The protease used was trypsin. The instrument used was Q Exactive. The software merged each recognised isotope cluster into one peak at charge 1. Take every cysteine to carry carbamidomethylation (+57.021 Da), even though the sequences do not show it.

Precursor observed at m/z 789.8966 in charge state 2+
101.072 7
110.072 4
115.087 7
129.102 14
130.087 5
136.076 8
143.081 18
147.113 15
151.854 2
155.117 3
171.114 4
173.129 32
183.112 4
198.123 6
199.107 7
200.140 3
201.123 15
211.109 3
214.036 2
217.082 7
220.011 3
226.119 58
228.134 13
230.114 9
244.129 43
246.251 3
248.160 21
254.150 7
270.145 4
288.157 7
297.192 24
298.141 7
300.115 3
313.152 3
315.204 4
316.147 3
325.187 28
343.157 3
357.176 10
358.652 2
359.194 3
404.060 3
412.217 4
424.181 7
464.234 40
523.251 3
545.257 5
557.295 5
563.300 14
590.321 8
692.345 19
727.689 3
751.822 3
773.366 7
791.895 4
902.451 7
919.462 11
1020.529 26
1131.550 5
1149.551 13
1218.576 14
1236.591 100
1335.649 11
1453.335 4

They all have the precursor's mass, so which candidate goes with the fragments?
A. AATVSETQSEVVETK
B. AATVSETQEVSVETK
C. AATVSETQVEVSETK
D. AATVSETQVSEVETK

Best fit: C

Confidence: 0.99
Fragment assignments: Imm-Q 101.072; a2+ 115.087; y1-H2O+ 129.102; y1-NH3+ 130.087; b2+ 143.081; y1+ 147.113; internal TV-CO 173.129; internal TV-H2O 183.112; internal QV-CO 200.140; internal TV 201.123; internal SE 217.082; b3-H2O+ 226.119; internal QV 228.134; internal TQ 230.114; b3+ 244.129; y2+ 248.160; internal TVS-H2O 270.145; internal TVS 288.157; internal VSE-H2O 298.141; internal VSE 316.147; b4-H2O+ 325.187; internal QVE 357.176; y3-H2O+ 359.194; b5-H2O+ 412.217; y4+ 464.234; y5+ 563.300; y6+ 692.345; y8-NH3+ 902.451; y8+ 919.462; y9+ 1020.529; y10-H2O+ 1131.550; y10+ 1149.551; y11-H2O+ 1218.576; y11+ 1236.591; y12+ 1335.649